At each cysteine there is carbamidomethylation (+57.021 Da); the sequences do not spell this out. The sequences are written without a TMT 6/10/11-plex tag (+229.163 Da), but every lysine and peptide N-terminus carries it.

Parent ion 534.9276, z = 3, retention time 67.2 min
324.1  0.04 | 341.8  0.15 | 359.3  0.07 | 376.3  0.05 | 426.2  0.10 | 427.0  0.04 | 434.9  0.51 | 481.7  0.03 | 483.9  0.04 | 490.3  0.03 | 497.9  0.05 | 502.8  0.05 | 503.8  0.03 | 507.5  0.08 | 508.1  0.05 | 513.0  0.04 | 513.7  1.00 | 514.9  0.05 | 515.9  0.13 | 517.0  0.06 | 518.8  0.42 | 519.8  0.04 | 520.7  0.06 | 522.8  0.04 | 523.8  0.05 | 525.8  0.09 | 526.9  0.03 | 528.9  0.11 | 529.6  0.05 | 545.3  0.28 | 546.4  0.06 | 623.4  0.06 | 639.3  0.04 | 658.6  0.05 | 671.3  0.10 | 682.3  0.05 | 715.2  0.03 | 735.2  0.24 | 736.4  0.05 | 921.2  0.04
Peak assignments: y4 (545.3), y5 (682.3), y5++ (341.8), y6++ (434.9), b5 (735.2), parent-H2O+++ (528.9), y4 M+1 (546.4), b5 M+1 (736.4)
Peptide candidates:
1) DM(ox)AGDWHWALR [99%]
Modifications: oxidation on M2; Formula: C69[13C]4H104N19[15N]O19S; Calculated monoisotopic mass: 1601.7612 Da; Precursor error: -0.1 ppm; Matched intensity: 32%; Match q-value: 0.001; From protein: Protein spinster homolog 1 (SPNS1, Q9H2V7); Taxon: Homo sapiens; Measured neutral mass: 1601.761 Da

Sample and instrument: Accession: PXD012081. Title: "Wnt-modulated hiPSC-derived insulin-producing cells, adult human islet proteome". Sample organism: Homo sapiens. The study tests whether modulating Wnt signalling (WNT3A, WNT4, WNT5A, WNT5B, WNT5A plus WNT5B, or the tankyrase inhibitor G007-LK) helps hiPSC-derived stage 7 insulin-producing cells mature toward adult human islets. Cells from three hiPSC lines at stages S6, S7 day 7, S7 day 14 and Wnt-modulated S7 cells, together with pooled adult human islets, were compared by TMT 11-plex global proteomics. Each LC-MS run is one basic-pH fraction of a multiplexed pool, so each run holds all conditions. The sample: run type: fraction series; material: hiPSC-derived pancreatic endocrine cells and adult pancreatic islets (mixed in TMT pool); extract: basic pH reversed-phase peptide fraction. Protein digestion was performed with trypsin. The mass spectrometer used was Orbitrap Fusion, with CID as the fragmentation method. Fragments were measured at unit resolution, so match them within 0.5 m/z.